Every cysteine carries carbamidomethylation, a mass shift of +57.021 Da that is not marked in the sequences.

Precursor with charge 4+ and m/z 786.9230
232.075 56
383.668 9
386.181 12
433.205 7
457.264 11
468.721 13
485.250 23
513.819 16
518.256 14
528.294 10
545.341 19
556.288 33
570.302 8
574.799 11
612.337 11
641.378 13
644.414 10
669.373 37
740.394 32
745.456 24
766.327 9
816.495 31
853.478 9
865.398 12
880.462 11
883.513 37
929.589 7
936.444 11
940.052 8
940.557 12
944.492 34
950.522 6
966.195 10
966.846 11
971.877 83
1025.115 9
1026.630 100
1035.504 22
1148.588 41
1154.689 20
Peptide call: ACPSCGGLGHVAVLPGKDTLQPLATVSGLVR(+14.02) (0.35); alternatively none of these (0.65)
Precursor neutral mass: 3143.663 Da
Peak labels: 232.08 = b(2), 513.82 = y(10)^2+, 545.34 = y(5), 612.34 = int. PGKDTL, 644.41 = y(6), 745.46 = y(7), 816.50 = y(8), 883.51 = y(17)^2+, 940.05 = y(18)^2+, 940.56 = y(18)^2+ M+1, 971.88 = y(29)^3+, 1025.12 = y(20)^2+, 1026.63 = y(10), 1154.69 = y(11)

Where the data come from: The proteins had been digested by trypsin. Precursors were fragmented using HCD; instrument: Q Exactive.